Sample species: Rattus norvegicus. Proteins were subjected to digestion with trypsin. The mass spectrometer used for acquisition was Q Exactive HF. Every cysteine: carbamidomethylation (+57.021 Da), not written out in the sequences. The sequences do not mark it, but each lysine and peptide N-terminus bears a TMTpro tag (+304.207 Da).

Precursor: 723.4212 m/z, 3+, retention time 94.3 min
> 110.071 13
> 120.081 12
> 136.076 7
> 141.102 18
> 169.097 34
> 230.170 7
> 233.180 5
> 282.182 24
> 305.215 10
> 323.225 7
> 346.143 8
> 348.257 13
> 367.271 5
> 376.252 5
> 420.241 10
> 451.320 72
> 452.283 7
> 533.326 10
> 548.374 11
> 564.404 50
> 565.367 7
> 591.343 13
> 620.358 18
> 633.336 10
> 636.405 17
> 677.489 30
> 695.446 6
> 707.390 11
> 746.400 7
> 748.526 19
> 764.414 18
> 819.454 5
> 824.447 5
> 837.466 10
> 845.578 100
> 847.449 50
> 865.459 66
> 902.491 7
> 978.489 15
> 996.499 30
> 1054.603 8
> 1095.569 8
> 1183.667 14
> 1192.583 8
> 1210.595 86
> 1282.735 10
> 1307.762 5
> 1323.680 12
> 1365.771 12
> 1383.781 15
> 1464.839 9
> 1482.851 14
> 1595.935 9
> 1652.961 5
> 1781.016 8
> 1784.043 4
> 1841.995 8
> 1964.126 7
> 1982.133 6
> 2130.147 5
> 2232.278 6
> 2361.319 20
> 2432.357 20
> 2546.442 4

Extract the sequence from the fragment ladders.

The precursor appears at m/z 723.4212 with charge 3+; its neutral mass is 2167.242 Da.

y ladder as read from the C-terminus, with water plus a proton (19.018) as the base:
y1 451.320: +432.302 = K(+304.21)
y2 564.404: +113.084 = L/I
y3 677.489: +113.085 = L/I
y4 748.526: +71.037 = A
y5 845.578: +97.052 = P
Gap between the last y ion and the whole peptide (MH+): 1322.67 = residues not identified by this step

b series, read from the N-terminus, starting from a proton (1.007):
b1 420.241: +419.234 = D with the terminal +304.21
b2 533.326: +113.085 = L/I
b3 620.358: +87.032 = S
b4 707.390: +87.032 = S
b5 764.414: +57.024 = G
b6 865.459: +101.045 = T
b7 996.499: +131.040 = M
b8 1095.569: +99.070 = V
b9 1210.595: +115.026 = D
b10 1323.680: +113.085 = L/I

The peptide DLSSGTMVDIPALIK is the match, with a theoretical mass of 2167.242 Da. Caveat: nothing in these steps tells L from I.

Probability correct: 0.99
Explained peaks: 141.102 is internal PA-28, 169.097 is internal PA, 282.182 is internal IPA, 305.215 is intact tag, 346.143 is internal MVD, 420.241 is b1, 451.320 is y1, 533.326 is b2, 564.404 is y2, 620.358 is b3, 677.489 is y3, 707.390 is b4, 746.400 is b5-18, 748.526 is y4, 764.414 is b5, 837.466 is a6, 845.578 is y5, 847.449 is b6-18, 865.459 is b6, 978.489 is b7-18, 996.499 is b7, 1095.569 is b8, 1192.583 is b9-18, 1210.595 is b9, 1323.680 is b10